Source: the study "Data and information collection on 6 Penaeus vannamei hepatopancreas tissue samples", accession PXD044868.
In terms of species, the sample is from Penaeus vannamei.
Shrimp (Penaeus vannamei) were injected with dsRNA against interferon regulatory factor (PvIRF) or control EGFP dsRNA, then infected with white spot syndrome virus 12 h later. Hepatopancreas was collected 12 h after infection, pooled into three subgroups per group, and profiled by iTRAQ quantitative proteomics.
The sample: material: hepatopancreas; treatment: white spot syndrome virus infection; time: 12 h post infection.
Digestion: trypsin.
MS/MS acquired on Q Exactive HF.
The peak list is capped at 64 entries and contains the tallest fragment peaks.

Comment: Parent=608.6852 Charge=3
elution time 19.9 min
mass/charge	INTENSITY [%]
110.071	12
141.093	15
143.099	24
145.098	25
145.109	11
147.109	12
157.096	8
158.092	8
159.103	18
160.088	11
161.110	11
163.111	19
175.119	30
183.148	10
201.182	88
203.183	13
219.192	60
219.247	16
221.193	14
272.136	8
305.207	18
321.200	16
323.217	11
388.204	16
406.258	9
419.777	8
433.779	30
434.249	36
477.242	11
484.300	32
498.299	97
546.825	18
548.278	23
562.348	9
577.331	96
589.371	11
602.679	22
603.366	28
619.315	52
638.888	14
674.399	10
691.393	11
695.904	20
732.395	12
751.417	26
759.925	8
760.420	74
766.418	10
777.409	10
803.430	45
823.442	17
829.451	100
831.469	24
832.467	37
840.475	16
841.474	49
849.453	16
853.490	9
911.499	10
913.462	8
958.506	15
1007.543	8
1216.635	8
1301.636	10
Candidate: (itraq8)-EK(itraq8)EPIAASTNR (confidence 99%)
Modified residues: an iTRAQ 8-plex tag on the N-terminus and an iTRAQ 8-plex tag on K2
Elemental formula: C64[13C]14H134N22[15N]2O25
Calculated monoisotopic mass: 1823.0362 Da
Matched intensity: 36%
Bond coverage: 8 of 10
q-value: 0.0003
Source protein: Spectrin alpha chain (C7M84_018870, A0A3R7LUE4)
Measured neutral mass: 1823.034 Da
Stretches of unproven order: S8-N10
Assignments: y8 829.451; b3(2+) 498.299; y6 619.315; b1 434.249; b2(2+) 433.779; y1 175.119; b5(2+) 603.366; y5 548.278; precursor-H2O(3+) 602.679; y10(2+) 695.904; b4(2+) 546.825; y9 958.506; b6(2+) 638.888; y7 732.395; y4 477.242; b7(2+) 674.399; a1 406.258; y2-NH3 272.136; b9-NH3(2+) 759.925; y1-NH3 158.092